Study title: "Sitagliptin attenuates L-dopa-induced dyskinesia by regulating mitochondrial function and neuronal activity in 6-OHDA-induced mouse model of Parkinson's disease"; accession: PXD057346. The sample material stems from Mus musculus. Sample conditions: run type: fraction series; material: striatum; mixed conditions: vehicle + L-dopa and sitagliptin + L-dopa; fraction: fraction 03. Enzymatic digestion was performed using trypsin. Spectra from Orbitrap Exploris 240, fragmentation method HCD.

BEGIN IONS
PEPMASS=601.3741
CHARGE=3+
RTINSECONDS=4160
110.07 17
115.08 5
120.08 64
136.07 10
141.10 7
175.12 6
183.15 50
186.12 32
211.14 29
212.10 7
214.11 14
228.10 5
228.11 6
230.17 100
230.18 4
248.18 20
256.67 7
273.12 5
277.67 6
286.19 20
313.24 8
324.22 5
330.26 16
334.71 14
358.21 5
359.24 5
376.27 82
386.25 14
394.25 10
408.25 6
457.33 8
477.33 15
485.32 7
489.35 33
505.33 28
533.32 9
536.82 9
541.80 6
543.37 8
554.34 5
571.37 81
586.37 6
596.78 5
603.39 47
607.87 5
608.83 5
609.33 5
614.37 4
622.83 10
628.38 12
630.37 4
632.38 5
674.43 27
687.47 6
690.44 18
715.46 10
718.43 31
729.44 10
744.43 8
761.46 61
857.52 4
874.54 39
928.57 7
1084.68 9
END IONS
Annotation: whole tag 230.17 | y1 376.27 | b3 571.37 | immonium F 120.08 | y5 761.46 | internal PI-CO 183.15 | y3 603.39 | y6 874.54 | y2 489.35 | a2 186.12 | b4 718.43 | internal PI 211.14 | internal K(tmt)F 505.33 | y4 674.43 | b3²⁺ 286.19 | a4 690.44 | internal K(tmt)F-CO 477.33 | b2 214.11 | internal K(tmt)FPI 715.46 | y8 1084.68 | internal VK(tmt) 457.33 | a3 543.37 | y5-NH3 744.43 | b6 928.57 | b5²⁺ 408.25 | y3-NH3 586.37 | b3-NH3²⁺ 277.67 | y1-NH3 359.24 | b3-NH3 554.34 | internal SAN 273.12 | internal FPI 358.21 | internal PIL 324.22 | y6-NH3 857.52
Top hit: NVK(tmt)FPILSANIK(tmt)
Reliability: confident
Mods: a TMT 6/10/11-plex tag on K3 and a TMT 6/10/11-plex tag on K12
Theoretical neutral mass: 1801.1231 Da
Precursor error: -12.6 ppm
Explained intensity: 77%
Backbone bonds with an ion: 10 of 11
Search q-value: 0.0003
Measured neutral mass: 1801.100 Da
Residues the ladder does not order: N1-V2